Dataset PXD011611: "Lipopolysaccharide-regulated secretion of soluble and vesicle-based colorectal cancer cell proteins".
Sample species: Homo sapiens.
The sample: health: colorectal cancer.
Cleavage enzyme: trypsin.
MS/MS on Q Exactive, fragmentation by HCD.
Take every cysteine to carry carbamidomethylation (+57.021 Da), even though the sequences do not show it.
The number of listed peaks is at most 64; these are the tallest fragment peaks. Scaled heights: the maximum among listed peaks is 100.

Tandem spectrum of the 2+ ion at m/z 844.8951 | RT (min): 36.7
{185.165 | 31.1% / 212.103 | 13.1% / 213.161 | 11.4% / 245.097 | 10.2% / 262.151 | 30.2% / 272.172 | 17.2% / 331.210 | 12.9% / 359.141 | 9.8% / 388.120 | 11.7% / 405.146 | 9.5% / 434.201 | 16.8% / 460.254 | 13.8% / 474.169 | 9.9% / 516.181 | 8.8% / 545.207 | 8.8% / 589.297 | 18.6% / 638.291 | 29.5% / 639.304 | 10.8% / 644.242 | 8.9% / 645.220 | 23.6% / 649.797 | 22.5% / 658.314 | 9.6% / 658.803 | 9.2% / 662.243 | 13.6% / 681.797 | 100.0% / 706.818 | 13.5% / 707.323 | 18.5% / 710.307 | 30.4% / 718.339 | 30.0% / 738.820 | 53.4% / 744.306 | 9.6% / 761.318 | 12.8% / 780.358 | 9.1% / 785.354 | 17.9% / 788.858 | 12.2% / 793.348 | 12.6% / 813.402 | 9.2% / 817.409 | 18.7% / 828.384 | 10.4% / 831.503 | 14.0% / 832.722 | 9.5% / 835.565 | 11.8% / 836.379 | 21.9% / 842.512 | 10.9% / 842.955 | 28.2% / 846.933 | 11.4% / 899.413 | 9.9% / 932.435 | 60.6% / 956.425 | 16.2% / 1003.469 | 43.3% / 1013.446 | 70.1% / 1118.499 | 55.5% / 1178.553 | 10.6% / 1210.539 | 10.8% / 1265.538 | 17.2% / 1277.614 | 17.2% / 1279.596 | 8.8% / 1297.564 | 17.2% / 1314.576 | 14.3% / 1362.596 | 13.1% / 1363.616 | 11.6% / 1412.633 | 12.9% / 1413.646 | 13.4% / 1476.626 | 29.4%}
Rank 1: LVGGPM[+15.9949]DAS[+27.9949]VEEEGVR (90%)
PTMs: oxidation on M6 and formylation on S9
Elemental formula: C69H113N19O28S
Bonds covered: 12 of 15
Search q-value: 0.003
Species: Homo sapiens
Precursor neutral mass: 1687.776 Da
Peak identities:
ion	m/z
a2	185.165
internal GGP	212.103
b2	213.161
internal PM[+15.9949]	245.097
y3	331.210
internal GGPM[+15.9949]	359.141
y4	460.254
y5	589.297
y12-64(2+)	649.797
y12(2+)	681.797
y14-64(2+)	706.818
y14-64(2+) 13C	707.323
y13(2+)	710.307
y6	718.339
y14(2+)	738.820
y7	817.409
parent-17(2+)	836.379
y8	932.435
y9	1003.469
y10	1118.499
y11	1265.538
y12	1362.596
y14-64	1412.633
y14-64 13C	1413.646
y14	1476.626